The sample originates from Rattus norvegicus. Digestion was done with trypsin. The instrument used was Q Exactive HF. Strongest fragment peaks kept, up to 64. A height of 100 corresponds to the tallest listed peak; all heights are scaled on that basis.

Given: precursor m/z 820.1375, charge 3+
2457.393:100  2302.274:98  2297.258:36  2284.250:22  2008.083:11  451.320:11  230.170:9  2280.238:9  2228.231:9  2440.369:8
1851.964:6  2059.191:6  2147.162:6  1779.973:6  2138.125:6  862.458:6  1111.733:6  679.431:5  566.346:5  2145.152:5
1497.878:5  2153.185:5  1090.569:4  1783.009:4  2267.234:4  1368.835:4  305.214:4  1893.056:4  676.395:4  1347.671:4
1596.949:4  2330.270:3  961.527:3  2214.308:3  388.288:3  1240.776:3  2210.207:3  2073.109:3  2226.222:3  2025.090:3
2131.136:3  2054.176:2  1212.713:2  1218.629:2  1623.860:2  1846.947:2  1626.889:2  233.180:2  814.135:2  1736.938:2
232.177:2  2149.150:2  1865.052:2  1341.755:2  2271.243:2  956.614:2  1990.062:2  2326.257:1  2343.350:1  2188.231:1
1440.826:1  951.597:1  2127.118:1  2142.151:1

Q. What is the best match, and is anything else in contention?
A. NEK(tmtpro)GEVEQEK(tmtpro)LDK(tmtpro), confident, 99%

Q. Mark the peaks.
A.
- y(1) +K(tmtpro), 451.320
- y(2) +D, 566.346
- y(3) +L, 679.431
- y(4) +K(tmtpro), 1111.733
- y(5) +E, 1240.776
- y(6) +Q, 1368.835
- y(7) +E, 1497.878
- y(8) +V, 1596.949
- y(10) +GE, 1783.009
- b(3) +NEK(tmtpro), 676.395
- b(5) +GE, 862.458
- b(6) +V, 961.527
- b(7) +E, 1090.569
- b(8) +Q, 1218.629
- b(9) +E, 1347.671
- b(10) +K(tmtpro), 1779.973
- b(11) +L, 1893.056
- b(12) +D, 2008.083
- b(12)-H2O, 1990.062
- a(11), 1865.052
- precursor-H2O^3+, 814.135
- intact tag, 305.214

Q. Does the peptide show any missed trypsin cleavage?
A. n = 2; after K3 and K10.